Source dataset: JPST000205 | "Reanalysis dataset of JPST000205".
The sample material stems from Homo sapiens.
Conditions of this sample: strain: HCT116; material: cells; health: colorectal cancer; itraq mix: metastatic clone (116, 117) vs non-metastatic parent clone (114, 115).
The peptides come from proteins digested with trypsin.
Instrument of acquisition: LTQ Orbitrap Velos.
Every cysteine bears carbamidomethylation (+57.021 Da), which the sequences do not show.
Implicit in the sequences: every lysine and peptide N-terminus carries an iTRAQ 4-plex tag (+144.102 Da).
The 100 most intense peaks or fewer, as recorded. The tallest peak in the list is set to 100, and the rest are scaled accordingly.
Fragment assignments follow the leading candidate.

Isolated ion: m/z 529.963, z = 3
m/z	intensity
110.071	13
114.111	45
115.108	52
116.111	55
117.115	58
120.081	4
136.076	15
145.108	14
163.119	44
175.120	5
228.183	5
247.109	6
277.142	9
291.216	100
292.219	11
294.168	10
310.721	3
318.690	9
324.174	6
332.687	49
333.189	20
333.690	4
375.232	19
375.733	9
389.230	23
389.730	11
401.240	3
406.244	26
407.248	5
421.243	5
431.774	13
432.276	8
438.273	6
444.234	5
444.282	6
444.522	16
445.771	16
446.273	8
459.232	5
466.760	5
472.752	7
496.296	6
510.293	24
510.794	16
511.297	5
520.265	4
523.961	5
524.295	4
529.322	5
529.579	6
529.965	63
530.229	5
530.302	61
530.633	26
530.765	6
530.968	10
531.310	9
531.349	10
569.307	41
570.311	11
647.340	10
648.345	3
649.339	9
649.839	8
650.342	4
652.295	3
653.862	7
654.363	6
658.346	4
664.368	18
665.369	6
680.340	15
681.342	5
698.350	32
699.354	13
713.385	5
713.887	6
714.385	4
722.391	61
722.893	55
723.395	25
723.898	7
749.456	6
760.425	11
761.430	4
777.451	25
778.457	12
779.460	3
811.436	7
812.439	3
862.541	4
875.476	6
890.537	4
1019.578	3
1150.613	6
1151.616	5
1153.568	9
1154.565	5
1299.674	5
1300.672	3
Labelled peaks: imm H (110.071) | reporter (114.111) | reporter (115.108) | reporter (116.111) | reporter (117.115) | imm Y (136.076) | cleaved tag (145.108) | y1 (291.216) | y1 iso1 (292.219) | b4-17^2 (324.174) | b4^2 (332.687) | b4^2 iso1 (333.189) | b4^2 iso2 (333.690) | b5^2 (389.230) | b5^2 iso1 (389.730) | y2 (406.244) | y2 iso1 (407.248) | b2-17 (421.243) | b2 (438.273) | b6^2 (445.771) | b6^2 iso1 (446.273) | b7^2 (510.293) | b7^2 iso1 (510.794) | b7^2 iso2 (511.297) | p-18^3 (523.961) | p-18^3 iso1 (524.295) | p^3 (529.965) | p^3 iso1 (530.302) | p^3 iso2 (530.633) | p^3 iso3 (530.968) | y3 (569.307) | y3 iso1 (570.311) | b4-17 (647.340) | b4-17 iso1 (648.345) | b9^2 (649.339) | b9^2 iso1 (649.839) | b9^2 iso2 (650.342) | y9^2 (653.862) | y9^2 iso1 (654.363) | b4 (664.368) | b4 iso1 (665.369) | y4-18 (680.340) | y4-18 iso1 (681.342) | y4 (698.350) | y4 iso1 (699.354) | a5 (749.456) | b5-17 (760.425) | b5-17 iso1 (761.430) | b5 (777.451) | b5 iso1 (778.457) | b5 iso2 (779.460) | y5 (811.436) | y5 iso1 (812.439) | a6 (862.541) | b6 (890.537) | b7 (1019.578) | y8 (1150.613) | y8 iso1 (1151.616)
Peptide candidates:
- HRPELIEYDK	very high
Chemical formula: C66[13C]6H114N18[15N]2O20
Theoretical neutral mass: 1586.8660 Da
Cleavages seen: 8 of 9
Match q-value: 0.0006
Organism: Homo sapiens
Precursor neutral mass: 1586.867 Da